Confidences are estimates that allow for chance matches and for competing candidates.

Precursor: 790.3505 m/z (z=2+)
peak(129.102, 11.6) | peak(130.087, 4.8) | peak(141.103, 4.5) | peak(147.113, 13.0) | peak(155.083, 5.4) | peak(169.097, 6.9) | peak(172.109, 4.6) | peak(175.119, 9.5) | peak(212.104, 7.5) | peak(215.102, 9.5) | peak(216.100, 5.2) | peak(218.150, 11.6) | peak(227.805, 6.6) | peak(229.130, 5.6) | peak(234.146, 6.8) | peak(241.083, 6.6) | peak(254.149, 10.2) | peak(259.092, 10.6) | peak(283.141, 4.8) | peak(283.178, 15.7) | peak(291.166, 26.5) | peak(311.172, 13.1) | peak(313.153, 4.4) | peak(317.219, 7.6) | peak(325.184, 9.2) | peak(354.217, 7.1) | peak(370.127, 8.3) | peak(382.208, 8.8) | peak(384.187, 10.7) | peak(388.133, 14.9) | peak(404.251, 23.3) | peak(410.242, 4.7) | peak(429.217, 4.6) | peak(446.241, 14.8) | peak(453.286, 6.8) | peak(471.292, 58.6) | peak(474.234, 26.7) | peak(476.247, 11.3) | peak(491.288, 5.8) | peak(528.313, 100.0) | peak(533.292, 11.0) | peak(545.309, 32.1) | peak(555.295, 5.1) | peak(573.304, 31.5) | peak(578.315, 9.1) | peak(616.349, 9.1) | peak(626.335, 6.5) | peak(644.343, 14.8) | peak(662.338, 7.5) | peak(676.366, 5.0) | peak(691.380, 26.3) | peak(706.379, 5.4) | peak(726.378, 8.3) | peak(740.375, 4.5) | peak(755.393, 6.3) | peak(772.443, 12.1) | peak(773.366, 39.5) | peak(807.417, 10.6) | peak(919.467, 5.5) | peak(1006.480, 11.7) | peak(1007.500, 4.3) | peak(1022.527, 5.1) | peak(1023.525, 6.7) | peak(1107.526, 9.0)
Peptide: VDEETSQDSLSQNK (confidence 0.90)
Mods: none | Explained intensity: 9% | Cleavages seen: 6 of 13 | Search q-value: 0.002 | Protein: Trimethylguanosine synthase (Tgs1, Q923W1) | Position in protein: 520-533 | Species: Mus musculus | Observed mass: 1578.686 Da | Order not shown by the fragments: V1-D2, S6-D8, S9-L10, S11-N13
Explained peaks:
peak(129.102, 11.6) "y1-H2O" | peak(130.087, 4.8) "y1-NH3" | peak(141.103, 4.5) "n/a" | peak(147.113, 13.0) "y1" | peak(155.083, 5.4) "n/a" | peak(169.097, 6.9) "n/a" | peak(172.109, 4.6) "n/a" | peak(175.119, 9.5) "n/a" | peak(212.104, 7.5) "n/a" | peak(215.102, 9.5) "b2" | peak(216.100, 5.2) "n/a" | peak(218.150, 11.6) "n/a" | peak(227.805, 6.6) "n/a" | peak(229.130, 5.6) "n/a" | peak(234.146, 6.8) "n/a" | peak(241.083, 6.6) "n/a" | peak(254.149, 10.2) "n/a" | peak(259.092, 10.6) "n/a" | peak(283.141, 4.8) "n/a" | peak(283.178, 15.7) "n/a" | peak(291.166, 26.5) "n/a" | peak(311.172, 13.1) "n/a" | peak(313.153, 4.4) "n/a" | peak(317.219, 7.6) "n/a" | peak(325.184, 9.2) "n/a" | peak(354.217, 7.1) "n/a" | peak(370.127, 8.3) "n/a" | peak(382.208, 8.8) "n/a" | peak(384.187, 10.7) "n/a" | peak(388.133, 14.9) "n/a" | peak(404.251, 23.3) "n/a" | peak(410.242, 4.7) "n/a" | peak(429.217, 4.6) "n/a" | peak(446.241, 14.8) "n/a" | peak(453.286, 6.8) "n/a" | peak(471.292, 58.6) "n/a" | peak(474.234, 26.7) "n/a" | peak(476.247, 11.3) "y4" | peak(491.288, 5.8) "n/a" | peak(528.313, 100.0) "n/a" | peak(533.292, 11.0) "n/a" | peak(545.309, 32.1) "n/a" | peak(555.295, 5.1) "n/a" | peak(573.304, 31.5) "n/a" | peak(578.315, 9.1) "n/a" | peak(616.349, 9.1) "n/a" | peak(626.335, 6.5) "n/a" | peak(644.343, 14.8) "n/a" | peak(662.338, 7.5) "n/a" | peak(676.366, 5.0) "y6" | peak(691.380, 26.3) "n/a" | peak(706.379, 5.4) "n/a" | peak(726.378, 8.3) "n/a" | peak(740.375, 4.5) "n/a" | peak(755.393, 6.3) "n/a" | peak(772.443, 12.1) "n/a" | peak(773.366, 39.5) "n/a" | peak(807.417, 10.6) "n/a" | peak(919.467, 5.5) "n/a" | peak(1006.480, 11.7) "y9" | peak(1007.500, 4.3) "n/a" | peak(1022.527, 5.1) "n/a" | peak(1023.525, 6.7) "n/a" | peak(1107.526, 9.0) "y10"
Probably mixed in: APNTPASGANGDGSM[Oxidation]SQTQSGSTVK (3+, m/z 789.35): 169.097 (b2) | 283.141 (b3) | 384.187 (b4) | 578.315 (y6) | 807.417 (y8)

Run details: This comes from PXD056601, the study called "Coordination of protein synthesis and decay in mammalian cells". This one is from Mus musculus. Cleaved with trypsin. MS2 spectra: HCD, acquired on Orbitrap Exploris 480.